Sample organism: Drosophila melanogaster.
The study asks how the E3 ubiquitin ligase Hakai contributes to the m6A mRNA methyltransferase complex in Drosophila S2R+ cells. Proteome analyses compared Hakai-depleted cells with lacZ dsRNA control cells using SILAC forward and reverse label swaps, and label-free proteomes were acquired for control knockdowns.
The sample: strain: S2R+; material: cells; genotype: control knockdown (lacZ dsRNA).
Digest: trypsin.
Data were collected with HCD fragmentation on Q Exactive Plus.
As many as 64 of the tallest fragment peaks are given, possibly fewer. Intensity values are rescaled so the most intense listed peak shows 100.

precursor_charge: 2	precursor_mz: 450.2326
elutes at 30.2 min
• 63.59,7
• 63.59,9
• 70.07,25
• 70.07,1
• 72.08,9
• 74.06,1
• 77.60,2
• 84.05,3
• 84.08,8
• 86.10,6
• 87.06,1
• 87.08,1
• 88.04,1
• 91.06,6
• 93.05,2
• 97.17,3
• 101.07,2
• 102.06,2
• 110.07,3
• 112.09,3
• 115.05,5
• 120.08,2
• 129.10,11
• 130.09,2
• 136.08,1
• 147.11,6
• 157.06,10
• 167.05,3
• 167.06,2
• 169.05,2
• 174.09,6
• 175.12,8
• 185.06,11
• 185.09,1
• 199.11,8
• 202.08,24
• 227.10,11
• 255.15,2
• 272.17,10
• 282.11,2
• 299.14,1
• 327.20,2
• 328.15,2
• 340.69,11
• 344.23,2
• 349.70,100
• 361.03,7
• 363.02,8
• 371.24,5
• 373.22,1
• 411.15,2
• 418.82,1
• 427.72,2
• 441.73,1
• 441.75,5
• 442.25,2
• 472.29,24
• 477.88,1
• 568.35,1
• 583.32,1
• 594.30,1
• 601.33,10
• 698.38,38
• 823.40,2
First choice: SNPETVPR
Reliability: 99%
Other possibilities: nothing close
Modifications: none
Formula: C37H62N12O14
Calculated mass: 898.4508 Da
Mass error: -0.2 ppm
Share of listed intensity explained: 70%
Bond coverage: 6 of 7
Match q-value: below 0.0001
Organism: Drosophila melanogaster
Neutral mass: 898.451 Da
Assigned peaks:
349.70: y6(2+)
698.38: y6
70.07: immonium P
472.29: y4
202.08: b2
340.69: y6-H2O(2+)
185.06: b2-NH3
227.10: int. PE
272.17: y2
601.33: y5
72.08: immonium V
175.12: y1
199.11: int. PE-CO
174.09: a2
371.24: y3
112.09: immonium R-NH3
84.05: immonium E-H2O
102.06: immonium E
411.15: b4-NH3
255.15: y2-NH3
328.15: int. PET
282.11: b3-NH3
87.06: immonium N
583.32: y5-H2O
74.06: immonium T
299.14: b3